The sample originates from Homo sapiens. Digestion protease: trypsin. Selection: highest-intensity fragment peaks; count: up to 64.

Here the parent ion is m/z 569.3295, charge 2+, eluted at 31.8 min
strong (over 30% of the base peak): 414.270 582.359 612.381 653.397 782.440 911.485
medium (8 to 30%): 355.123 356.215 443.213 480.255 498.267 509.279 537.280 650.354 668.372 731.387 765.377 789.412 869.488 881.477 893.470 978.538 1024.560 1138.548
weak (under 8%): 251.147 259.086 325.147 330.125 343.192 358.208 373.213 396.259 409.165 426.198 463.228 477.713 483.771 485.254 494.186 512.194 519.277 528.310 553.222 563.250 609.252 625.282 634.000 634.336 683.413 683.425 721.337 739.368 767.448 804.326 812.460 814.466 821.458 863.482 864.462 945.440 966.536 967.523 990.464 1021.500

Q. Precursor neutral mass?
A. 1136.644 Da, found by subtracting 1.00728 from the m/z and multiplying the difference by 2.

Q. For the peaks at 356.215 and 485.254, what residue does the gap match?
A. Here the gap is 129.039, a match for glutamate (E) with its residue mass of 129.043.

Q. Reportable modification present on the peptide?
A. None to report.

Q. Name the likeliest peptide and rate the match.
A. IIEEAPAPGIK (99%)

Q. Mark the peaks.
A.
911.485	y9
414.270	y4
582.359	y6
782.440	y8
653.397	y7
1024.560	y10
893.470	y9-H2O
356.215	b3
443.213	int. IEEA
485.254	b4
396.259	y4-H2O